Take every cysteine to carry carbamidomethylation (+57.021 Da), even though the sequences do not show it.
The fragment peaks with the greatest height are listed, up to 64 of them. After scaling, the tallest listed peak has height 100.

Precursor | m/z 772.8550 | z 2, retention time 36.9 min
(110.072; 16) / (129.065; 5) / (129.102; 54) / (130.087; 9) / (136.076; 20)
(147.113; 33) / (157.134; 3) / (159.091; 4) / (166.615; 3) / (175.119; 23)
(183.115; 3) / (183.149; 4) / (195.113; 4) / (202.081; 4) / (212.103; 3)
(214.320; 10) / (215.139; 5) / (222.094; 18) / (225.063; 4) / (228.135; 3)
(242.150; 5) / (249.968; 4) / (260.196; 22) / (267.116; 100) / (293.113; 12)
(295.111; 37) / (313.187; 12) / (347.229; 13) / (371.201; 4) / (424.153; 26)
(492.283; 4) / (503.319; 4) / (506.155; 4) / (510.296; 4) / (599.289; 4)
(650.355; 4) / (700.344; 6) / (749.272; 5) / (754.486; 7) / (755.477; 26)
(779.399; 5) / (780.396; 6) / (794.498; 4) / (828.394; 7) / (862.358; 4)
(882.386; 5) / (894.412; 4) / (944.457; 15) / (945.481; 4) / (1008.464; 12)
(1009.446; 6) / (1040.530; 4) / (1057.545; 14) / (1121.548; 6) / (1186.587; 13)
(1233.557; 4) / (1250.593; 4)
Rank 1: MYELNDEM(ox)KDIK [99%]
Mods: oxidation on M8
Monoisotopic mass: 1543.6898 Da
Mass error: +3.6 ppm
Intensity explained: 60%
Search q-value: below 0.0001
Protein: succinate dehydrogenase (DPMN_021450, A0A9D4NM66)
Protein's organism: Dreissena polymorpha
Observed mass: 1543.695 Da
Residues the ladder does not order: M1-Y2, N5-D6, K9-D10
Assignments: 129.102 (y1-H2O+); 130.087 (y1-NH3+); 136.076 (imm(Y)); 147.113 (y1+); 228.135 (LN internal); 260.196 (y2+); 267.116 (a2+); 293.113 (YE internal); 295.111 (b2+); 424.153 (b3+); 503.319 (y4+); 506.155 (NDEM(ox) internal); 650.355 (y5+); 749.272 (b6-NH3+); 779.399 (y6+); 1008.464 (y8+); 1057.545 (y9-CH4SO+); 1121.548 (y9+); 1186.587 (y10-CH4SO+); 1233.557 (y10-NH3+); 1250.593 (y10+)

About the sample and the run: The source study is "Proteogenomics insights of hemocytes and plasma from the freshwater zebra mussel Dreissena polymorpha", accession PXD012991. The sample analysed here came from Dreissena polymorpha. For digestion, trypsin was used. The instrument used was Q Exactive.